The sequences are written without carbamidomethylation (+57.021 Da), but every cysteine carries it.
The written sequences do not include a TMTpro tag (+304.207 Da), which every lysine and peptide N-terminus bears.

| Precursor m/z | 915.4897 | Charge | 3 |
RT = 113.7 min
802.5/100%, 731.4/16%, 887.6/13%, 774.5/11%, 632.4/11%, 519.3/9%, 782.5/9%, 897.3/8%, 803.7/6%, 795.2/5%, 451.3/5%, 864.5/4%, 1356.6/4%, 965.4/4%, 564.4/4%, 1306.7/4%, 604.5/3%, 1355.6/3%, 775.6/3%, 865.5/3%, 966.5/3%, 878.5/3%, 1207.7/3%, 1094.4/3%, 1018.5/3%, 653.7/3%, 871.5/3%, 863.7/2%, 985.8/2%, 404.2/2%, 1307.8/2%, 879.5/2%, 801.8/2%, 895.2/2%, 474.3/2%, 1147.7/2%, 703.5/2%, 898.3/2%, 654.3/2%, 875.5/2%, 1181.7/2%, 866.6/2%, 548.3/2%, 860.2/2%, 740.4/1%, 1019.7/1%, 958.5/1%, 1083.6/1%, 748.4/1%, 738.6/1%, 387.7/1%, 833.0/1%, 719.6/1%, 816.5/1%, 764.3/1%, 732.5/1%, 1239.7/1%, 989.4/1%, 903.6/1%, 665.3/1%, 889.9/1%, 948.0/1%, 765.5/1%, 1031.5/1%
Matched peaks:
451.3 y1+ +K
564.4 y2+ +L
774.5 y4+ +PI
1018.5 y6+ +DE
519.3 b2+ +N(deam)V
878.5 b5+ +DML
965.4 b6+ +S
1094.4 b7+ +E
1207.7 b8+ +L
1306.7 b9+ +V
782.5 b11++ +QE
775.6 y4+ iso1
966.5 b6+ iso1
1019.7 y6+ iso1
1307.8 b9+ iso1
Sequences that fit:
  N(deam)VDMLSELVQEYDEPILK (confidence 85%)
  other (confidence 15%)
Mods: deamidation on N1; Molecular formula: C110[13C]14H200N22[15N]4O40S; Explained intensity: 21%; Species: Homo sapiens; Neutral mass: 2743.447 Da; Residues whose order the peaks leave open: N1-V2, D3-L5, Q10-E11, D13-E14, P15-I16

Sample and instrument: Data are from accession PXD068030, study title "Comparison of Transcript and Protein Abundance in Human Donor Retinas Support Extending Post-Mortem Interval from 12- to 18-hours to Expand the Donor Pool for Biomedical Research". The sample comes from Homo sapiens. Sample conditions: material: retina (macular punch inferior to fovea); mixed in multiplex: post-mortem interval 12 h and 18 h, 7 donors; fraction: high pH fraction 25% acetonitrile. enzyme=trypsin. Spectra were acquired by CID fragmentation; the instrument was Orbitrap Eclipse. Fragments were measured at unit resolution, so match them within 0.5 m/z.